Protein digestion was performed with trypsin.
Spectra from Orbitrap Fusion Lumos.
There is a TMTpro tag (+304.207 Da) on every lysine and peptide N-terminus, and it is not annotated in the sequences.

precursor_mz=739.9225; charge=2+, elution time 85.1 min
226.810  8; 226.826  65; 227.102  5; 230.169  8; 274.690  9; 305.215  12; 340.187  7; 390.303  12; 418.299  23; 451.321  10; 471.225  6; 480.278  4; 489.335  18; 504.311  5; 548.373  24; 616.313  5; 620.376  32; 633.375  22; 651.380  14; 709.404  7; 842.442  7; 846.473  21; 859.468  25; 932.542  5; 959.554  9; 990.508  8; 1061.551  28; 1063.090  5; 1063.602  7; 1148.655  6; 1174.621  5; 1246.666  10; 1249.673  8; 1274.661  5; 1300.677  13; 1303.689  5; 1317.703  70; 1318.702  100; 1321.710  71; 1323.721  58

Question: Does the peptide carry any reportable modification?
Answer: No, there is none to report.

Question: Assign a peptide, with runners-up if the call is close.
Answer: IAMPELMTLR (confident)

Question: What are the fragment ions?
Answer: {"305.215": "intact tag", "340.187": "int. PEL", "390.303": "a1", "418.299": "b1", "471.225": "int. MPEL", "489.335": "b2", "620.376": "b3", "633.375": "y5", "842.442": "y7-NH3", "846.473": "b5", "859.468": "y7", "959.554": "b6", "990.508": "y8", "1061.551": "y9"}

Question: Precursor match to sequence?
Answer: Calculated m/z: 739.9233; error: -1.1 ppm.

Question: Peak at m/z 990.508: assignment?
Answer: What appears at m/z 990.508 is y8, namely the last 8 residues (MPELMTLR), charge 1+.

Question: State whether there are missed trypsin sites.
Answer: There are none.